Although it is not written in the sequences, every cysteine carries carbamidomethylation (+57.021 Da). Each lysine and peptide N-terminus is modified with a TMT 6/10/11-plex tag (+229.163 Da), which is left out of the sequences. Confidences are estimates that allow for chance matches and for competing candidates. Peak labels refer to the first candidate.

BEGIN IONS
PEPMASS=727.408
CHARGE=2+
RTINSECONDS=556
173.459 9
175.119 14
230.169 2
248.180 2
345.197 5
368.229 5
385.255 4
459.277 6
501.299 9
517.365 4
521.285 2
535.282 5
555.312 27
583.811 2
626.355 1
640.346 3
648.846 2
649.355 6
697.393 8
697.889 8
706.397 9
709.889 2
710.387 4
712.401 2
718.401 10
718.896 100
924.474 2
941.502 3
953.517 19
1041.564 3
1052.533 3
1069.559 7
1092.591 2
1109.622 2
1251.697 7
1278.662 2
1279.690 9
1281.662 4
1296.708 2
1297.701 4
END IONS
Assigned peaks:
718.896  parent-NH3^2
555.312  y_9^2
953.517  y_8
175.119  y_1
718.401  parent-H2O^2
501.299  b_2
1279.690  b_9
1251.697  a_9
1069.559  b_7
345.197  b_1
535.282  b_7^2
368.229  y_3-NH3
385.255  y_3
1041.564  a_7
640.346  b_9^2
1052.533  b_7-NH3
941.502  b_6
1109.622  y_9
924.474  b_6-NH3
230.169  cleaved tag
583.811  b_8^2
1092.591  y_9-NH3
Peptide: DRPSQQQPLR
Chance of being right: 99%
Elemental formula: C58[13C]4H105N20[15N]O19
Share of listed intensity explained: 75%
Observed mass: 1452.801 Da

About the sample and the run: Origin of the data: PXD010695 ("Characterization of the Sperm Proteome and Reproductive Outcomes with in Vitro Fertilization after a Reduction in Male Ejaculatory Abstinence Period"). The analysed material came from Homo sapiens. Sample details: material: sperm from semen; clinical group: normal. The enzyme used for digestion was trypsin. Peptides were fragmented with HCD and the spectra were recorded on Orbitrap Fusion.